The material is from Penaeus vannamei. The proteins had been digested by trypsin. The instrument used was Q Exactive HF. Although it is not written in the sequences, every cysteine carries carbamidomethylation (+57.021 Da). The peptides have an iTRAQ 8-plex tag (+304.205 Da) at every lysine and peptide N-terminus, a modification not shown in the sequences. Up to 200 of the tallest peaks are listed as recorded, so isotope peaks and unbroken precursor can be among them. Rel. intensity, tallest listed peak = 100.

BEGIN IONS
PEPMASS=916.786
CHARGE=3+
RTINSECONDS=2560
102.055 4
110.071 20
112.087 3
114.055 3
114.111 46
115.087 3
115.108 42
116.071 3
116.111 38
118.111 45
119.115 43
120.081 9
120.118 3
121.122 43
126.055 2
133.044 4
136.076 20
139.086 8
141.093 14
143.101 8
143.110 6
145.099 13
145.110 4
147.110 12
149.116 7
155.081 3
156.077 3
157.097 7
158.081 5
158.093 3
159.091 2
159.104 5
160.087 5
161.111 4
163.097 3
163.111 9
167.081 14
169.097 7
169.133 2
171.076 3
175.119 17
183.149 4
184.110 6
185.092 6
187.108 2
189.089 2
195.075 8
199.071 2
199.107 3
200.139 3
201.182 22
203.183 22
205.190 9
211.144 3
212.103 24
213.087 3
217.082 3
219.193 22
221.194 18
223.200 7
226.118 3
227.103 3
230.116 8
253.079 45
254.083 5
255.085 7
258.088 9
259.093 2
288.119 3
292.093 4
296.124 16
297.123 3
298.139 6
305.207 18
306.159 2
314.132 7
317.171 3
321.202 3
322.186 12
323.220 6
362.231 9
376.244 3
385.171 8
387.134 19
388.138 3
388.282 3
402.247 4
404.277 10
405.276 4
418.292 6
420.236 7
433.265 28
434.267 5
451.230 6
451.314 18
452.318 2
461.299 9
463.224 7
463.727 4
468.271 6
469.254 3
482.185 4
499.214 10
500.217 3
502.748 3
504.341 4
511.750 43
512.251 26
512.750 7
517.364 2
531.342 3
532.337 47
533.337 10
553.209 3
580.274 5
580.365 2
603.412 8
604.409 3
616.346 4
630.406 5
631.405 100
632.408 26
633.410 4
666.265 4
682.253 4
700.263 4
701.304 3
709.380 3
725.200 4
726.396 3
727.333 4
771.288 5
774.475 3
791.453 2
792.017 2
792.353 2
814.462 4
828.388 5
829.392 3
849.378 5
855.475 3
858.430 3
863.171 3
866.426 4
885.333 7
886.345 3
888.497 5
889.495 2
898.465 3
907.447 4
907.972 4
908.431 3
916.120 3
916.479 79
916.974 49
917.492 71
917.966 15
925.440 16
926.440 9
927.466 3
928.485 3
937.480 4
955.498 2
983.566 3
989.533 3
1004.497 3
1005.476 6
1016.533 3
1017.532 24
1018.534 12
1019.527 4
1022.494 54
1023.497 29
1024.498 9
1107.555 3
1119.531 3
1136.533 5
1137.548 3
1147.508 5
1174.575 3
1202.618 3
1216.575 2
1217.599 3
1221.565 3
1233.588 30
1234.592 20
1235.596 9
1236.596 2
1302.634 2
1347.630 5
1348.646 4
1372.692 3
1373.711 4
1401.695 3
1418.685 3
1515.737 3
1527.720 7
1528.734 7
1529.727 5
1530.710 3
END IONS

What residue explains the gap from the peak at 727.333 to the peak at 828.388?
The match is threonine (T): gap 101.055, residue mass 101.048.

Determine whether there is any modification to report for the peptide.
No, none.

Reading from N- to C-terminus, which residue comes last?
Arginine (R)

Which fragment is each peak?
- y1+, 175.119
- y2+, 322.186
- y3+, 451.230
- y3++, 226.118
- y4+, 580.274
- y5+, 727.333
- y6+, 828.388
- y7+, 925.440
- y7++, 463.224
- y8+, 1022.494
- y8++, 511.750
- y9+, 1136.533
- y10+, 1233.588
- y11+, 1347.630
- y12+, 1418.685
- b1+, 433.265
- b2+, 532.337
- b3+, 631.405
- b5+, 888.497
- b6+, 1017.532
- b10+, 1401.695
- b11+, 1515.737
- y1-NH3+, 158.093
- y8-NH3+, 1005.476
- y8-H2O++, 502.748
- y10-NH3+, 1216.575
- a1+, 405.276
- a2+, 504.341
- a3+, 603.412
- a6+, 989.533
- internal-PS-CO, 157.097
- internal-PS-H2O, 167.081
- internal-PS, 185.092
- internal-SE-CO, 189.089
- internal-SE-H2O, 199.071
- internal-PT, 199.107
- internal-NP, 212.103
- internal-SE, 217.082
- internal-EP, 227.103
- internal-PC, 258.088
- internal-EE, 259.093
- internal-SEA, 288.119
- internal-EPS-H2O, 296.124
- internal-EPS, 314.132
- internal-PSEA, 385.171
- internal-PCE, 387.134
- internal-PSEAN, 499.214
- internal-PCEPSE, 700.263
- immonium E, 102.055
- immonium R-NH3, 112.087
- immonium C(cam), 133.044
- reporter ion, 114.111
- reporter ion, 115.108
- reporter ion, 116.111
- reporter ion, 118.111
- reporter ion, 119.115
- reporter ion, 120.118
- reporter ion, 121.122
- internal-PCE M+1, 388.138
- b1+ M+1, 434.267
- y7++ M+1, 463.727
- internal-PSEAN M+1, 500.217
- y8++ M+1, 512.251
- y8++ M+2, 512.750
- b2+ M+1, 533.337
- b3+ M+1, 632.408
- b3+ M+2, 633.410
- y6+ M+1, 829.392
- b5+ M+1, 889.495
- y7+ M+1, 926.440
- b6+ M+1, 1018.534
- y8+ M+1, 1023.497
- y8+ M+2, 1024.498
- y10+ M+1, 1234.592
- y10+ M+2, 1235.596
- y10+ M+3, 1236.596

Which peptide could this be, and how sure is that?
QVVPCEPSEANPNPPTFEEFR, fairly high, 90%

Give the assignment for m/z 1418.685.
At m/z 1418.685: y12+, corresponding to the last 12 residues (ANPNPPTFEEFR), charge 1+.

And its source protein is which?
Putative FAS-associated factor 2-like (C7M84_010877, A0A423T2Z7), residues 363 to 383.